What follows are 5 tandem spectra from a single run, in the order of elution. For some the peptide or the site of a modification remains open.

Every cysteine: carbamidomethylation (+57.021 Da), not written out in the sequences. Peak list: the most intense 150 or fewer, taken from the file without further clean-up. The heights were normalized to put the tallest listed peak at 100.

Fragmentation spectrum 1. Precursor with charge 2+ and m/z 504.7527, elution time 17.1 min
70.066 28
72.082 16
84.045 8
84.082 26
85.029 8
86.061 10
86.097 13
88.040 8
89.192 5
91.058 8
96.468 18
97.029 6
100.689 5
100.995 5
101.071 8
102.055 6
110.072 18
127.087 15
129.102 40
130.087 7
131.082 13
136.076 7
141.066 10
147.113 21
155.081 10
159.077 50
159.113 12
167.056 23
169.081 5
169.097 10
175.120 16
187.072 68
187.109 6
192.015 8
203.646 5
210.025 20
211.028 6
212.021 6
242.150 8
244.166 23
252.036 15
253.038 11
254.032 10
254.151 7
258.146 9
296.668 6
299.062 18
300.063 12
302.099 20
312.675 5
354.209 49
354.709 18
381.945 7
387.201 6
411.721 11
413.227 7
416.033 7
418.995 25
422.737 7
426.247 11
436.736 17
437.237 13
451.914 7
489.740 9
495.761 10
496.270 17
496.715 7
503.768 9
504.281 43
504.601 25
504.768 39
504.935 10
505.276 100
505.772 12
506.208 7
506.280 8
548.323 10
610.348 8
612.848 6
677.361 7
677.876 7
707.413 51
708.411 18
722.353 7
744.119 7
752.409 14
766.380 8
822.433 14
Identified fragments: imm(P) (70.07), imm(K-17) (84.08), a1 (88.04), y1-18 (129.10), y1-17 (130.09), imm(Y) (136.08), y1 (147.11), a2 (159.08), b2 (187.07), b3 (302.10), y6^2+ (354.21), y6^2+ isotope (354.71), y7^2+ (411.72), y5 (610.35), y6 (707.41), y6 isotope (708.41), y7 (822.43)
Rank 1: DADPATYKK
Confidence: 0.35
Measured neutral mass: 1007.491 Da

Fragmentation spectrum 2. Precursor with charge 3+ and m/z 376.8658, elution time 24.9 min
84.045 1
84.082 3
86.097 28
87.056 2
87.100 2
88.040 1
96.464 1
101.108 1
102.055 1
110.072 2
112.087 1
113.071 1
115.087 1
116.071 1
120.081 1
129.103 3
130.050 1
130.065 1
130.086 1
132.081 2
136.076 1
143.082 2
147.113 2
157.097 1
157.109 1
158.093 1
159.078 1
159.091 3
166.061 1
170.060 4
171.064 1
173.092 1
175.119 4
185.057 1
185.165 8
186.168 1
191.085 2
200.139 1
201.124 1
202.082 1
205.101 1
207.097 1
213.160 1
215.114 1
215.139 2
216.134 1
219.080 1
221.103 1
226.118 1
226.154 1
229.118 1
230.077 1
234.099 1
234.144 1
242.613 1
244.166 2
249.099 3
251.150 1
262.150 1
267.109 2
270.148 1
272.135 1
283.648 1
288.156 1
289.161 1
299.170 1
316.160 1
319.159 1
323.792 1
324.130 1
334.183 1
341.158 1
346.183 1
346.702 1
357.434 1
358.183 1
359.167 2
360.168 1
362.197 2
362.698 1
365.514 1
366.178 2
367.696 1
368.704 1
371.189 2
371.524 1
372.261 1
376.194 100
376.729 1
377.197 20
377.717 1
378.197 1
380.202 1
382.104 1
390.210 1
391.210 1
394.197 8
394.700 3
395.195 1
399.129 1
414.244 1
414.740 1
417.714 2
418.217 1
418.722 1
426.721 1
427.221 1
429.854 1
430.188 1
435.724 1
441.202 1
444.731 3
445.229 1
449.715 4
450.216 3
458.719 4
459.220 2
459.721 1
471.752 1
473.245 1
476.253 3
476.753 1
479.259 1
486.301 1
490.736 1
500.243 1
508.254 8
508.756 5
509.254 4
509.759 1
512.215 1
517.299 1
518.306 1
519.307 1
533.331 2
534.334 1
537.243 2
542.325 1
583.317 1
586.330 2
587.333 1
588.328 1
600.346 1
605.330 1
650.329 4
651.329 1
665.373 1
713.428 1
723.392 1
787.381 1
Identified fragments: imm(K-17) (84.08), imm(L/I) (86.10), imm(N) (87.06), imm(L/I) isotope (87.10), imm(D) (88.04), imm(K) (101.11), y1-18 (129.10), y1-17 (130.09), y1 (147.11), imm(W) (159.09), y2-18 (226.15), y2 (244.17), precursor-17^3+ (371.19), precursor-17^3+ isotope (371.52), y3 (372.26), b3-17 (399.13), y7^2+ (414.24), y8^2+ (471.75), y4 (486.30), b4-17 (512.22), y5-17 (583.32), y5 (600.35), y6 (713.43)
Rank 1: WDNINNKPK
Confidence: 0.90
PTMs: none | Molecular formula: C50H77N15O15 | Measured neutral mass: 1127.576 Da

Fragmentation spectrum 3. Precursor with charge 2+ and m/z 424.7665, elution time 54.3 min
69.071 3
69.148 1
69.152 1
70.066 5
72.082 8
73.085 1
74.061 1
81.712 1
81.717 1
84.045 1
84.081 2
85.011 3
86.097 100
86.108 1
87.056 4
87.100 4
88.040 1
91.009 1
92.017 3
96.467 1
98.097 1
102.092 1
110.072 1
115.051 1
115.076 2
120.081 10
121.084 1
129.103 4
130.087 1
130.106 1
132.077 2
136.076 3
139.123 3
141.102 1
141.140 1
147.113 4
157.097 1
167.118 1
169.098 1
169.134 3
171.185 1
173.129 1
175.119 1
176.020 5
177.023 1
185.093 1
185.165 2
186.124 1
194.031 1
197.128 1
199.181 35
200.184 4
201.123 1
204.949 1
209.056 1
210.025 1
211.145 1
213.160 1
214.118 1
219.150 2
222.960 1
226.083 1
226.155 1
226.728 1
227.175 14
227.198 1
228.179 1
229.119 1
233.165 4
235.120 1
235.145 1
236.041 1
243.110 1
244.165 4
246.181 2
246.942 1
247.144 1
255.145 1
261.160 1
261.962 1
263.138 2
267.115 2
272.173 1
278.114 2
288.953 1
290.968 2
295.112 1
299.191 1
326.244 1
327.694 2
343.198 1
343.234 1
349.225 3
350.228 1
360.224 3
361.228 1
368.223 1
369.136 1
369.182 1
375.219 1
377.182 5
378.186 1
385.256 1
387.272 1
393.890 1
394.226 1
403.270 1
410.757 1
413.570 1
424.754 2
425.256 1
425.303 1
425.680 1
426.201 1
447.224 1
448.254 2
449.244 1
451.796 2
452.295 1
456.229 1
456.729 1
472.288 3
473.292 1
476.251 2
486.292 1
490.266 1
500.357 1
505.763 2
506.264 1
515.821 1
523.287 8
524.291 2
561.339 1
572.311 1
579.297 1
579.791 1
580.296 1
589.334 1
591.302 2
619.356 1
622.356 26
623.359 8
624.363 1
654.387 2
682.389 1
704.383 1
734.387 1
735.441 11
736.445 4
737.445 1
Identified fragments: imm(V) (72.08), imm(V) isotope (73.09), imm(K-17) (84.08), imm(L/I) (86.10), imm(N) (87.06), imm(L/I) isotope (87.10), y1-18 (129.10), y1-17 (130.09), y1-18 isotope (130.11), imm(Y) (136.08), y1 (147.11), internal LV-28 (185.17), internal NV-28 (186.12), a2 (199.18), a2 isotope (200.18), internal LV (213.16), internal NV (214.12), b2 (227.18), b2 isotope (228.18), internal VY-28 (235.15), y2 (246.18), internal VY (263.14), internal YN (278.11), b3 (326.24), y3-17 (343.20), y3 (360.22), y3 isotope (361.23), y6^2+ (368.22), internal VYN (377.18), internal VYN isotope (378.19), internal VYNV (476.25), internal LVYN (490.27), y4 (523.29), y4 isotope (524.29), y5 (622.36), y5 isotope (623.36), y5 2nd isotope (624.36), y6 (735.44), y6 isotope (736.45), y6 2nd isotope (737.45)
Rank 1: ILVYNVK
Confidence: 0.95
PTMs: none | Molecular formula: C41H69N9O10 | Measured neutral mass: 847.518 Da

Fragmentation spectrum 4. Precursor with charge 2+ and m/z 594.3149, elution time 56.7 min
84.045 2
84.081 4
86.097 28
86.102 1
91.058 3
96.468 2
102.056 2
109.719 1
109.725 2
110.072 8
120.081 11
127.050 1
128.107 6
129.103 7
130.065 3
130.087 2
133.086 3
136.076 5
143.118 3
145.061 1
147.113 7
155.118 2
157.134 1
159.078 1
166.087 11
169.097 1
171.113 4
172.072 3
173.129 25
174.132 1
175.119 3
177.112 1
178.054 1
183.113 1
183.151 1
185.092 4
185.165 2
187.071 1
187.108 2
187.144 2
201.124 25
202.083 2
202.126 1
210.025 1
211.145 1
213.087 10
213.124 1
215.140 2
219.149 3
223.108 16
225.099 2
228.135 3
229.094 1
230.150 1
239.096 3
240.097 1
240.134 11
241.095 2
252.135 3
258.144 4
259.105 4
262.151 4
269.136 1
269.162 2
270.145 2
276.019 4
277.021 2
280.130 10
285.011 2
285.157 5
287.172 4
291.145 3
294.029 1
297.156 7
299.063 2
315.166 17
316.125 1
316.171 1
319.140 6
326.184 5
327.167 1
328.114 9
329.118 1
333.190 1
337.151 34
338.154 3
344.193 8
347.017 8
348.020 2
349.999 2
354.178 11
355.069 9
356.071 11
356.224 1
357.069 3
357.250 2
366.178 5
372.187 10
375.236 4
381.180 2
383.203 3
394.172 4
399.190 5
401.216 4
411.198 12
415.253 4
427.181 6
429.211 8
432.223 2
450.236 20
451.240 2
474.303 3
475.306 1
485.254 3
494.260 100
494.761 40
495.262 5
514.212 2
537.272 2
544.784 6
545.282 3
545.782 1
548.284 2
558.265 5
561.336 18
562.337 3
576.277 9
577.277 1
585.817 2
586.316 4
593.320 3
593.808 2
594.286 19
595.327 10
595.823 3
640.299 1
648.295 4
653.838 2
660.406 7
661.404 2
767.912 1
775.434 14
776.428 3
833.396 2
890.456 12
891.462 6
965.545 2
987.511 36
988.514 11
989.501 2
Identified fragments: imm(L/I) (86.10), a2 (173.13), a2 isotope (174.13), y1 (175.12), b2-18 (183.11), b2 (201.12), b2 isotope (202.13), y2 (262.15), internal PDD (328.11), internal PDD isotope (329.12), y3 (375.24), internal PDDV (427.18), y4 (474.30), y4 isotope (475.31), y9-18^2+ (485.25), y9^2+ (494.26), y9^2+ isotope (494.76), y9^2+ 2nd isotope (495.26), internal PDDVS (514.21), y10^2+ (544.78), y10^2+ isotope (545.28), y10^2+ 2nd isotope (545.78), y5 (561.34), y5 isotope (562.34), y6 (660.41), y6 isotope (661.40), y7 (775.43), y8 (890.46), y8 isotope (891.46), y9 (987.51), y9 isotope (988.51)
Rank 1: VTPDDVSVISR
Confidence: 0.90
PTMs: none | Molecular formula: C50H86N14O19 | Measured neutral mass: 1186.615 Da

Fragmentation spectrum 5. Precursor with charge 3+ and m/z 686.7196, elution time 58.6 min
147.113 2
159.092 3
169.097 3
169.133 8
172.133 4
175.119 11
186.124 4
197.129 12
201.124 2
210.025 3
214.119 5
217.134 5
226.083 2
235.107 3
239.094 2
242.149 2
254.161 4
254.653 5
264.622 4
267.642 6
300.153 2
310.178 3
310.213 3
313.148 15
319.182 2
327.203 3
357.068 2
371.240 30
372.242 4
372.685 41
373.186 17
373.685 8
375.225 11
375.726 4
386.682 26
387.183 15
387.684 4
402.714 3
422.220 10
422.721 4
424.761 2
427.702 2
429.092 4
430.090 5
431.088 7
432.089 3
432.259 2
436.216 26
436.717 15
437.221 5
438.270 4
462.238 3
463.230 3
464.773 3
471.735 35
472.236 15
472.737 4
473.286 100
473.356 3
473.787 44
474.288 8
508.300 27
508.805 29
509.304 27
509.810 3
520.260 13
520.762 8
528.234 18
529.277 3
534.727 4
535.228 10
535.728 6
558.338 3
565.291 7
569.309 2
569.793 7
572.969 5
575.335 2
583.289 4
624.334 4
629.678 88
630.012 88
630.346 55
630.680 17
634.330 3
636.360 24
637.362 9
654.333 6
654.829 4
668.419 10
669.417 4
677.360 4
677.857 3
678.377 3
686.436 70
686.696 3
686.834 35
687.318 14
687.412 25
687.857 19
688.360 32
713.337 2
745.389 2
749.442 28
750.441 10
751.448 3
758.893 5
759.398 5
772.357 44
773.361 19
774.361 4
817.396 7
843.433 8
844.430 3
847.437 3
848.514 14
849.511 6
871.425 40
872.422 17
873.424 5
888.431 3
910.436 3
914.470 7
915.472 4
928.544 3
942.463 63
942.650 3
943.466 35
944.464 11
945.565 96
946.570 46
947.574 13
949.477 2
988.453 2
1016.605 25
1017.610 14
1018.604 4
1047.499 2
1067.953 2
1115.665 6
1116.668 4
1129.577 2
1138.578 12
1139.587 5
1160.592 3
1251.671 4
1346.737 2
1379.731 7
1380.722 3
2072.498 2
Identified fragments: no ion series assigned
Rank 1: unassigned
Measured neutral mass: 2057.137 Da

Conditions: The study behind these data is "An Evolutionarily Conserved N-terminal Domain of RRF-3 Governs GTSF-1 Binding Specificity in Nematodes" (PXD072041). Species listed for the study: Caenorhabditis briggsae and Pristionchus pacificus. Conditions of this sample: material: whole animals (gravid adults); genotype: wild type; treatment: IgG control (rabbit IgG); time: adult; extract: immunoprecipitation. The digestion used trypsin. The spectra come from Q Exactive Plus, and fragmentation was by HCD.